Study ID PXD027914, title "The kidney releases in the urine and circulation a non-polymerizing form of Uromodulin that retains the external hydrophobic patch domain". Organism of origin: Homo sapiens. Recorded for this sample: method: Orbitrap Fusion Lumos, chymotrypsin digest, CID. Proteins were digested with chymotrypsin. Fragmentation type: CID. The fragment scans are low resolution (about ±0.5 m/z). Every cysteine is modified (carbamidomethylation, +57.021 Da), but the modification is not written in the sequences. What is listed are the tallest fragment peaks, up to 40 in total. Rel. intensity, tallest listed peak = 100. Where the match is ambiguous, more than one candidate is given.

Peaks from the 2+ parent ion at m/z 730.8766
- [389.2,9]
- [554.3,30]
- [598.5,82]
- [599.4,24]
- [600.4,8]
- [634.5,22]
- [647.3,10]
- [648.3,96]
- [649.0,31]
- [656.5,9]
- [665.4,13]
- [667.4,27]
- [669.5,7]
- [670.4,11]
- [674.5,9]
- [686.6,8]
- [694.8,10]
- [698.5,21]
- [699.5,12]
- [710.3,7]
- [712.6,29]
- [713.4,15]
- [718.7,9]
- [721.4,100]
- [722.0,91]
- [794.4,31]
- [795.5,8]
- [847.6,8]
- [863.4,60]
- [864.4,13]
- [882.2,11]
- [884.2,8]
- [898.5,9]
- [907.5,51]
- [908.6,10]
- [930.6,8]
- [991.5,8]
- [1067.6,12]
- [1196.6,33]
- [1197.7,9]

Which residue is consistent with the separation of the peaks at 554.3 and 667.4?
Gap: 113.1 | Match: leucine or isoleucine (L/I) | Residue mass: 113.1

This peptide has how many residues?
12 residues long.

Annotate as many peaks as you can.
554.3: y4
598.5: b5
599.4: b5 M+1
667.4: y5
721.4: p-H2O++
794.4: b7
795.5: b7 M+1
863.4: y7
864.4: y7 M+1
907.5: b8
908.6: b8 M+1
991.5: y8
1067.6: b9
1196.6: b10
1197.7: b10 M+1

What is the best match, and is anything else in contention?
VIEQQPVLCEVF (confidence 0.99)

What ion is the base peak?
The m/z 721.4 peak is p-H2O++, meaning the whole peptide after loss of water.